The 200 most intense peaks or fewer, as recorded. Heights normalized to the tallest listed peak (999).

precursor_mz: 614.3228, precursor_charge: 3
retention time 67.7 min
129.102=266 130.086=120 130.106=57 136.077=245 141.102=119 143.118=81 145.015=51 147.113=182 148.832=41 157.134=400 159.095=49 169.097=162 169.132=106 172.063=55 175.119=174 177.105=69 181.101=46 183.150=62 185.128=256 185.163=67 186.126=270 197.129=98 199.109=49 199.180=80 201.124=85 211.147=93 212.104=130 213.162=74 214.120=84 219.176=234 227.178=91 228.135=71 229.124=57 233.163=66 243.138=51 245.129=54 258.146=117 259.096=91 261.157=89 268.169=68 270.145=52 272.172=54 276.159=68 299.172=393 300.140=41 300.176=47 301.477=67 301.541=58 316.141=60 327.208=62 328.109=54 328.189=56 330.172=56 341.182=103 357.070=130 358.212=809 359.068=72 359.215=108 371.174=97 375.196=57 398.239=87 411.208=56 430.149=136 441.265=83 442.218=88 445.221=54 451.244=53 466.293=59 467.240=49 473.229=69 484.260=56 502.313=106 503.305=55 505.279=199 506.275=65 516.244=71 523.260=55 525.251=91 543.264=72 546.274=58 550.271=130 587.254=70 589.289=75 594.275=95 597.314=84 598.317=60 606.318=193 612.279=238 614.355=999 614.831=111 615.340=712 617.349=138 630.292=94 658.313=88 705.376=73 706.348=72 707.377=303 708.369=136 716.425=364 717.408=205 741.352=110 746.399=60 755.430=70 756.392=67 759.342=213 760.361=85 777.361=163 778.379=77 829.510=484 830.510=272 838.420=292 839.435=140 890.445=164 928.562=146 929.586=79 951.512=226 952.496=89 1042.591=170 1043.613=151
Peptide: PAMAATSFILMTTFPNK 99%
Molecular formula: C84H133N19O23S2 | Share of listed intensity explained: 30% | Bonds covered: 15 of 16 | Protein: NSFL1 cofactor p47 (NSFL1C, Q9UNZ2) | Residues: 330-346 | Observed mass: 1839.947 Da | Order not fixed by the main ion series: P1-A2
Peak labels: [(147.113, "y1"), (261.157, "y2"), (358.212, "y3"), (505.279, "y4"), (606.318, "y5"), (707.377, "y6"), (838.420, "y7"), (951.512, "y8"), (169.097, "b2"), (300.140, "b3"), (371.174, "b4"), (442.218, "b5"), (543.264, "b6"), (630.292, "b7"), (777.361, "b8"), (890.445, "b9"), (129.102, "y1-H2O"), (130.086, "y1-NH3"), (341.182, "y3-NH3"), (589.289, "y5-NH3"), (467.240, "y8-H2O^2"), (597.314, "y10-H2O^2"), (525.251, "b6-H2O"), (612.279, "b7-H2O"), (759.342, "b8-H2O"), (141.102, "a2"), (130.106, "y1-H2O+i"), (359.215, "y3+i")]

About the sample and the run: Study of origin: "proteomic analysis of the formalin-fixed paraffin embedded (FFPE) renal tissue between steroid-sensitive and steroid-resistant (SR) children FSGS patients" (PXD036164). The sample was sourced from Homo sapiens. Sample details: material: kidney biopsy, formalin-fixed paraffin-embedded; clinical group: focal segmental glomerulosclerosis (children). Cleavage enzyme: trypsin. The instrument was Q Exactive HF, and the fragmentation method was HCD.